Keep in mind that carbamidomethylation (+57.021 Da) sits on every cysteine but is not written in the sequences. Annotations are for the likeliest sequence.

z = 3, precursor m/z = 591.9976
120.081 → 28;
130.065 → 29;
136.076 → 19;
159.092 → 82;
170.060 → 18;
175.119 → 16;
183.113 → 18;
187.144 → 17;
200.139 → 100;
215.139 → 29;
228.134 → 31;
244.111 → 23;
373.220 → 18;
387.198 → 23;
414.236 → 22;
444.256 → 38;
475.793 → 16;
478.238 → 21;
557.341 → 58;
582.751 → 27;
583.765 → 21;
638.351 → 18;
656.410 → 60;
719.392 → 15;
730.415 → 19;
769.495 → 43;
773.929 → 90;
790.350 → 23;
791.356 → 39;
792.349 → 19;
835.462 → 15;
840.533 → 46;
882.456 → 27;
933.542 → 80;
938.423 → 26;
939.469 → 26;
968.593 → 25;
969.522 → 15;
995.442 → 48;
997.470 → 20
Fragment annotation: 200.14 a2 | 773.93 y13(2+) | 159.09 immonium W | 933.54 y7 | 228.13 b2 | 730.42 y12(2+) | 638.35 y10(2+)
ID: NLSAIN[+0.9840]QVPLHRPWK
Probability: 50%
Could also be: something unlisted, 50%
Neutral mass: 1772.971 Da

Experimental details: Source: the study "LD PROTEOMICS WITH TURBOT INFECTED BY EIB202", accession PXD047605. Organism: Scophthalmus maximus. Experimental condition: material: liver lipid droplets; time: 48 hours post-injection; treatment: PBS injection (control). Protein digestion was performed with trypsin. Spectra from Q Exactive HF, fragmentation method HCD.